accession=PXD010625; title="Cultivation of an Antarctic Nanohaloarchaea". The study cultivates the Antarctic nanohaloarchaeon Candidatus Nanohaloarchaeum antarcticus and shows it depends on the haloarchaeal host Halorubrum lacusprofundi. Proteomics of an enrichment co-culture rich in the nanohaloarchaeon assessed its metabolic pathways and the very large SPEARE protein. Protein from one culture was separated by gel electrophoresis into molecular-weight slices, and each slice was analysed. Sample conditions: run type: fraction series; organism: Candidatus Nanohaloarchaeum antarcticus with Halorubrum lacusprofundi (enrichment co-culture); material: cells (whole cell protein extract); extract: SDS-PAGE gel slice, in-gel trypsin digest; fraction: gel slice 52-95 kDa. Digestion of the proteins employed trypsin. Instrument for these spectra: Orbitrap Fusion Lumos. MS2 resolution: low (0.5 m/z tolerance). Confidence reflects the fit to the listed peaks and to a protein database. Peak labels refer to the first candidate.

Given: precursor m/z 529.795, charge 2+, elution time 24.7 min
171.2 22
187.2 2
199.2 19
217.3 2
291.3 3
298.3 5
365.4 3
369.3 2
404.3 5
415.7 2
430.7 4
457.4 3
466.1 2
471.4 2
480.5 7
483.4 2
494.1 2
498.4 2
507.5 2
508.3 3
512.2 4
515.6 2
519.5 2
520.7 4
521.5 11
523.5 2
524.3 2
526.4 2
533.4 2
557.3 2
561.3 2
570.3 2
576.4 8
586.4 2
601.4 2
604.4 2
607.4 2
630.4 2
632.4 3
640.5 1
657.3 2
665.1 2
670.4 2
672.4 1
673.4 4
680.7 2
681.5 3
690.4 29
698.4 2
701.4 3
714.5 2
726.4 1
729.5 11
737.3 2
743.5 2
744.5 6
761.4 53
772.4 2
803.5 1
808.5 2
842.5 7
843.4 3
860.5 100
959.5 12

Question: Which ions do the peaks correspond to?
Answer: 291.3 y3, 404.3 y4, 576.4 y6, 690.4 y7, 761.4 y8, 860.5 y9, 959.5 y10, 480.5 y10^2, 199.2 b2, 298.3 b3, 187.2 y2-NH3, 673.4 y7-NH3, 744.5 y8-NH3, 842.5 y9-H2O, 171.2 a2

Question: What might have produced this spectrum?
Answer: VVVANGDLSGK
P(correct): 0.99

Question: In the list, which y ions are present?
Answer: y3, y4, y6, y7, y8, y9 and y10.

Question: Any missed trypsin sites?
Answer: No missed cleavages.